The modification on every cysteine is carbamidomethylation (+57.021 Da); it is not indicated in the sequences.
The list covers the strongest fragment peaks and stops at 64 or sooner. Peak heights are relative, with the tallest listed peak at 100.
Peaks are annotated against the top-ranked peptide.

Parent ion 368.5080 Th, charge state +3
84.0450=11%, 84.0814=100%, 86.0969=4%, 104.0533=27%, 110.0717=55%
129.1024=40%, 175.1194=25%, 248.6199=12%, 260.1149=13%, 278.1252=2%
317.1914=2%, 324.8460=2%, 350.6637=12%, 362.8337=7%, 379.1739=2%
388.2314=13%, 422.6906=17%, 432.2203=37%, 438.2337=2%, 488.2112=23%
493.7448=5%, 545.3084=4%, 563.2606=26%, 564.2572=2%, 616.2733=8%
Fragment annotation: 175.1194 y1; 432.2203 y4; 563.2606 y5; 350.6637 y6++; 379.1739 y7++; 422.6906 y8++; 488.2112 y9++; 362.8337 precursor-NH3+++; 84.0450 Imm-E-H2O; 84.0814 Imm-K-NH3; 104.0533 Imm-M; 110.0717 Imm-H
Possible identities:
1. KMSGHMGAER: 99%
Precursor mass error: +0.9 ppm
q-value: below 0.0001
Observed mass: 1102.502 Da

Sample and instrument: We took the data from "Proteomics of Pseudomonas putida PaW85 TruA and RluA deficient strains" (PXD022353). This sample is of Pseudomonas putida KT2440 origin. Sample conditions: strain: PaW85 (KT2440 isogenic); material: whole cells; genotype: rluA deletion; medium: M9 glucose + casamino acids; time: mid-log phase. Proteins were cut into peptides with trypsin. Source instrument: LTQ Orbitrap XL.